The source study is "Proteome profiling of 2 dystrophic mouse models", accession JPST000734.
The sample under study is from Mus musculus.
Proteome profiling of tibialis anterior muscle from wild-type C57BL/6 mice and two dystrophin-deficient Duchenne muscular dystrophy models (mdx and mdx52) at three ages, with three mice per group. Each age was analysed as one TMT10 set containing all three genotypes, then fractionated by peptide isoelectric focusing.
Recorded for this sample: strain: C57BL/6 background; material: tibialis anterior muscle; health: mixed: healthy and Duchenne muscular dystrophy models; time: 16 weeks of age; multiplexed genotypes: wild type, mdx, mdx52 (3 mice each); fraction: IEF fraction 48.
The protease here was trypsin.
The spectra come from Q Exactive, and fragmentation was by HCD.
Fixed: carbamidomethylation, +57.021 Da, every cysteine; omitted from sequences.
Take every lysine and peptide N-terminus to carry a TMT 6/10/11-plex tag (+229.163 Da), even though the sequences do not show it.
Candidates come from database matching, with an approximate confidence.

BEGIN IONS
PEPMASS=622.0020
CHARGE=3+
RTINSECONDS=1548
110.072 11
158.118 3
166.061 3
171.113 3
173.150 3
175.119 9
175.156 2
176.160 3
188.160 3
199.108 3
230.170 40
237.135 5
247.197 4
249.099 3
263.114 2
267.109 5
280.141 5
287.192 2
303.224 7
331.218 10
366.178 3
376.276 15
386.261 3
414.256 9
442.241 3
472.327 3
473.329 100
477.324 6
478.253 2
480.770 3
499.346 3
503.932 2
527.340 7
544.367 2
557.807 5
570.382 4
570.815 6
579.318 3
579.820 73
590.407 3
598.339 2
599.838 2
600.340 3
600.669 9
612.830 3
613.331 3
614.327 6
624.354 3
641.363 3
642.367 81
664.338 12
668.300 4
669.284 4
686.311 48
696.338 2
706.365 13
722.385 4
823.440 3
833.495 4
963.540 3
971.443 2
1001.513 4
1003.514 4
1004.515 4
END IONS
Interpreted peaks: y1 376.276; y2 473.329; y6++ 480.770; y8++ 579.820; b1 331.218; b2 478.253; b4 706.365; b10++ 696.338; y8-H2O++ 570.815; b2-CH4SO 414.256; b3-CH4SO 527.340; b4-CH4SO 642.367; a1 303.224; parent-CH4SO+++ 600.669; int PTSR 442.241; int PTSRED 686.311; tag ion 230.170
Rank 1: TM(+15.99)IDPTSREDPK - 99%
Modifications: oxidation on M2 | Chemical formula: C73[13C]8H136N18[15N]2O27S | Mass error: +1.5 ppm | Bonds covered: 6 of 11 | From protein: Beta-parvin (Parvb, Q9ES46) | Position in protein: 75-86 | Protein's organism: Mus musculus